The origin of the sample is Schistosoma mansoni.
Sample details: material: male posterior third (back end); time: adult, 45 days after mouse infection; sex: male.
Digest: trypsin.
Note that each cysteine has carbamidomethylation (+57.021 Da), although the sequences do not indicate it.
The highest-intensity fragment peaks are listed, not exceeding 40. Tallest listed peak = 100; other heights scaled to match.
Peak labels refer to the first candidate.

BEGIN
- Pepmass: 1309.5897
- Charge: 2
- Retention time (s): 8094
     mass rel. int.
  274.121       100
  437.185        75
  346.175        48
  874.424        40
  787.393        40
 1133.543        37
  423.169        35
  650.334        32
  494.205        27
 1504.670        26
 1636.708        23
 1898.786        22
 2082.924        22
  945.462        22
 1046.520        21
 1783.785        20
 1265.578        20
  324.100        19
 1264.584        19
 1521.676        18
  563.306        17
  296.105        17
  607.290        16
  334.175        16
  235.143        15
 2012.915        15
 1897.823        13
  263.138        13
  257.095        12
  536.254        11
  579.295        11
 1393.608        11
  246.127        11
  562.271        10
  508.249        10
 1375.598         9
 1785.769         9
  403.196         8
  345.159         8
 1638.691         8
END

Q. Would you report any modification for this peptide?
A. No, there is none to report.

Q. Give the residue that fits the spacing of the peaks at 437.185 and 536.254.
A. The spacing of 99.069 matches valine (V), whose residue mass is 99.068.

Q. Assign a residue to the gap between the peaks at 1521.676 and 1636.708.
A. Gap of 115.032 observed, consistent with residue mass 115.027 for aspartate (D).

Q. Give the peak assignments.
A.
274.121,b2
437.185,b3
874.424,y8
787.393,y7
1133.543,y11
423.169,internal-CYV
650.334,y6
494.205,internal-CYVA
1636.708,y15
2082.924,y19
945.462,y9
1783.785,y16
1265.578,y12+i
324.100,internal-CY
1264.584,y12
1521.676,y14
563.306,y5
296.105,internal-CY-CO
607.290,b5
334.175,internal-YVA
235.143,internal-YV-CO
263.138,internal-YV
536.254,b4
579.295,a5
246.127,a2

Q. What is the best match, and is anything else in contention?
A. LCYVALDFDQEMSTASHSSSLEK [almost certain]

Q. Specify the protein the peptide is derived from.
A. Smp_202970 (A0A3Q0KUY4), residues 219 to 241 (other genes whose proteins hold it: 1).